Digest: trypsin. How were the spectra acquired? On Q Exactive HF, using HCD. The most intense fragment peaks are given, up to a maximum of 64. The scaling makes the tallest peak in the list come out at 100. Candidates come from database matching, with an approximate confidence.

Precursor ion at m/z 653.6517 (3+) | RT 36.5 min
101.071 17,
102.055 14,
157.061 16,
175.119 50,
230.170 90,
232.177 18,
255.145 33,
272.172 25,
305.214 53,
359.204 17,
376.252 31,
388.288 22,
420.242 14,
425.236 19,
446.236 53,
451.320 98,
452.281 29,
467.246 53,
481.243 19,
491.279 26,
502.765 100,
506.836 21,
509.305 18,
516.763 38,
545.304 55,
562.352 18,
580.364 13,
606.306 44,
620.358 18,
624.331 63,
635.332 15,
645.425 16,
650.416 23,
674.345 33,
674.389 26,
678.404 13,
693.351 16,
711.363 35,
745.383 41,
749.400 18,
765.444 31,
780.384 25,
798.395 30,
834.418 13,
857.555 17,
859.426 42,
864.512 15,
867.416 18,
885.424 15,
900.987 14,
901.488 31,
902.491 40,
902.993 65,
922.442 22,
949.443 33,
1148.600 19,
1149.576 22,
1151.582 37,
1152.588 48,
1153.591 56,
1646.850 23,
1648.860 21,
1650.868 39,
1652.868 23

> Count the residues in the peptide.
Its length is 16 residues.

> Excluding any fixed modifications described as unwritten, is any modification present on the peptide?
Yes (a TMTpro tag on the N-terminus).

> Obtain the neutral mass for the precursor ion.
With 1.00728 as the proton mass, (m/z − 1.00728) × 3 = 1957.933 Da.

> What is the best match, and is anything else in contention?
[TMTpro]-FGDSSSSQNAEVSSPR [0.99]

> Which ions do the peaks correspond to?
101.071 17 Imm-Q,
102.055 14 Imm-E,
157.061 16 unassigned,
175.119 50 y1,
230.170 90 unassigned,
232.177 18 unassigned,
255.145 33 y2-NH3,
272.172 25 y2,
305.214 53 whole tag,
359.204 17 y3,
376.252 31 unassigned,
388.288 22 unassigned,
420.242 14 unassigned,
425.236 19 unassigned,
446.236 53 y4,
451.320 98 unassigned,
452.281 29 b1,
467.246 53 unassigned,
481.243 19 unassigned,
491.279 26 unassigned,
502.765 100 unassigned,
506.836 21 unassigned,
509.305 18 b2,
516.763 38 unassigned,
545.304 55 y5,
562.352 18 unassigned,
580.364 13 unassigned,
606.306 44 unassigned,
620.358 18 unassigned,
624.331 63 b3,
635.332 15 unassigned,
645.425 16 unassigned,
650.416 23 unassigned,
674.345 33 y6,
674.389 26 unassigned,
678.404 13 unassigned,
693.351 16 b4-H2O,
711.363 35 b4,
745.383 41 y7,
749.400 18 unassigned,
765.444 31 unassigned,
780.384 25 b5-H2O,
798.395 30 b5,
834.418 13 unassigned,
857.555 17 unassigned,
859.426 42 y8,
864.512 15 unassigned,
867.416 18 b6-H2O,
885.424 15 b6,
900.987 14 unassigned,
901.488 31 unassigned,
902.491 40 unassigned,
902.993 65 unassigned,
922.442 22 unassigned,
949.443 33 unassigned,
1148.600 19 unassigned,
1149.576 22 unassigned,
1151.582 37 unassigned,
1152.588 48 unassigned,
1153.591 56 unassigned,
1646.850 23 unassigned,
1648.860 21 unassigned,
1650.868 39 unassigned,
1652.868 23 unassigned

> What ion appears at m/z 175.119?
m/z 175.119 is y1: the last residue (R), charge 1+.

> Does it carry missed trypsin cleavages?
No missed sites.

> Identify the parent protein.
Single-stranded DNA-binding protein WHY3, chloroplastic (WHY3, Q66GR6), residues 69 to 84.

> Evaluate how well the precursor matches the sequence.
The expected m/z is 653.6507, making the error +1.6 ppm.